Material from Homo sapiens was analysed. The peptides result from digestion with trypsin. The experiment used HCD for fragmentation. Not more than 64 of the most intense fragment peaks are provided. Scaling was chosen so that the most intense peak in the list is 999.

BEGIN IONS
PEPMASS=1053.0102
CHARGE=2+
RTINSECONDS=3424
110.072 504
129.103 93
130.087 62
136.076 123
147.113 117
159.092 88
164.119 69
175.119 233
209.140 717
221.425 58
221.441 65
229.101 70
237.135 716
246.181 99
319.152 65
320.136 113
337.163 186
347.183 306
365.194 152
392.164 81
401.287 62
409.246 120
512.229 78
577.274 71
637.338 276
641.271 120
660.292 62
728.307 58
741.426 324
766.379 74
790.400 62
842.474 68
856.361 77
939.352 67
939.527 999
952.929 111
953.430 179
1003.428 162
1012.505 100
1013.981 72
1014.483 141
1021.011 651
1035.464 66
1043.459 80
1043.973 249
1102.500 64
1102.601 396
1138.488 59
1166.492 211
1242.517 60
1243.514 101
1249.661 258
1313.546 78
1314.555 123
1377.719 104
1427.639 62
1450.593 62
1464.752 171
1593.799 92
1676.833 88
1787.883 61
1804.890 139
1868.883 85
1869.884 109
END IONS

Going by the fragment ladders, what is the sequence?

The neutral mass of the precursor (m/z 1053.0102, 2+) is 2104.006 Da.

y-ion series, C-terminus onward, starting at 19.018 (water plus a proton):
y1 175.119: +156.101 = R
y3 401.287: +226.168 = a mass that would fit L/I + L/I
y? 741.426: +340.139 = unidentified residues
y? 842.474: +101.048 = T
y? 939.527: +97.053 = P
y? 1249.661: +310.134 = tentatively F + Y, order unknown
y? 1377.719: +128.058 = Q
y? 1464.752: +87.033 = S
y? 1593.799: +129.047 = E
y? 1868.883: +275.084 = tentatively M(+15.99) + Q, order unknown
Step from the final y ion to the whole peptide (MH+): 236.13 = tentatively H + V, order unknown

b ladder, starting at 1.007 for a proton, read from the N-terminus:
b2 237.135: +236.128 = tentatively H + V, order unknown
b3 365.194: +128.059 = Q
b4 512.229: +147.035 = M(+15.99)
b5 641.271: +129.042 = E
b6 728.307: +87.036 = S
b7 856.361: +128.054 = Q
b8 1003.428: +147.067 = F
b9 1166.492: +163.064 = Y

Putting the steps together: <gap 236.128>QM[Oxidation]ESQFYPT<gap 340.139><gap 226.168>R. This is not a full sequence.

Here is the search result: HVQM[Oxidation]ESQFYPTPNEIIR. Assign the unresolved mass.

236.128 Da is HV, whose residues add up to 236.127.
340.139 Da is PNE, whose residues add up to 340.138.
226.168 Da is II, whose residues add up to 226.168.
Whole peptide: calculated 2104.005 Da, measured 2104.006.

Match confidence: 0.99
Peak identities:
939.527,y8
209.140,a2
237.135,b2
1021.011,precursor-CH4SO²⁺
110.072,imm H
741.426,y6
347.183,b3-H2O
1249.661,y10
175.119,y1
1166.492,b9
1464.752,y12
1003.428,b8
365.194,b3
1804.890,y15-CH4SO
136.076,imm Y
641.271,b5
1869.884,y15 isotope
1377.719,y11
1593.799,y13
1676.833,y14-CH4SO
1868.883,y15
512.229,b4
856.361,b7
577.274,b5-CH4SO
842.474,y7
1102.500,b9-CH4SO
401.287,y3
728.307,b6